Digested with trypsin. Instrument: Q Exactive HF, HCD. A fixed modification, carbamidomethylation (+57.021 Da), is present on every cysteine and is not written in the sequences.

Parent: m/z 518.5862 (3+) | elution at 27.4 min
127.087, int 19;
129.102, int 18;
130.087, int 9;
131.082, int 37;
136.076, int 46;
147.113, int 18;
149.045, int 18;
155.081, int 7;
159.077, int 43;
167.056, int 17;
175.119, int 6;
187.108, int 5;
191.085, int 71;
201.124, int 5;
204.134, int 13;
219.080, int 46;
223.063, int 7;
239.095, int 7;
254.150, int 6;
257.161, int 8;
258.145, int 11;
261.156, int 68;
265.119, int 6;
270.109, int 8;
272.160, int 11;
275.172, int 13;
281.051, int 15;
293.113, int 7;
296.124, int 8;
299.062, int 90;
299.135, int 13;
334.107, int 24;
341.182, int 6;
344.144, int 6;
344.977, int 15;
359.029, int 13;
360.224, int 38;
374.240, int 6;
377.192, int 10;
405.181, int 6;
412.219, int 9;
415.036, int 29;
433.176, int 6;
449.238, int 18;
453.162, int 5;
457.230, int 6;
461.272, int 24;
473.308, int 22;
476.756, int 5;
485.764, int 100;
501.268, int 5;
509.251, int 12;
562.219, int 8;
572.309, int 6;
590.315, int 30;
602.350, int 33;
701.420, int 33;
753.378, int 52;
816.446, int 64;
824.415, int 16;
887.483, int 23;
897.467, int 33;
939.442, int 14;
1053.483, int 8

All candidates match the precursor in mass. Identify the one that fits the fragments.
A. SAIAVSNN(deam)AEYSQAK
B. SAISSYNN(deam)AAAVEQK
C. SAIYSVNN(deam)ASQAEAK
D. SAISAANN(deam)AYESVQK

SAISAANN(deam)AYESVQK, listed as D.

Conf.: 0.95
Lower-ranked matches: SAISAAN(deam)NAYESVQK (0.05)
Peak assignments, assuming the first:
* 129.102 = y1-H2O
* 130.087 = y1-NH3
* 131.082 = a2
* 136.076 = immonium Y
* 147.113 = y1
* 159.077 = b2
* 254.150 = b3-H2O
* 257.161 = y2-H2O
* 258.145 = y2-NH3
* 272.160 = b3
* 275.172 = y2
* 341.182 = b4-H2O
* 374.240 = y3
* 377.192 = y6++
* 412.219 = b5-H2O
* 461.272 = y4
* 501.268 = b6
* 572.309 = y5-H2O
* 590.315 = y5
* 753.378 = y6
* 824.415 = y7
* 939.442 = y8
* 1053.483 = y9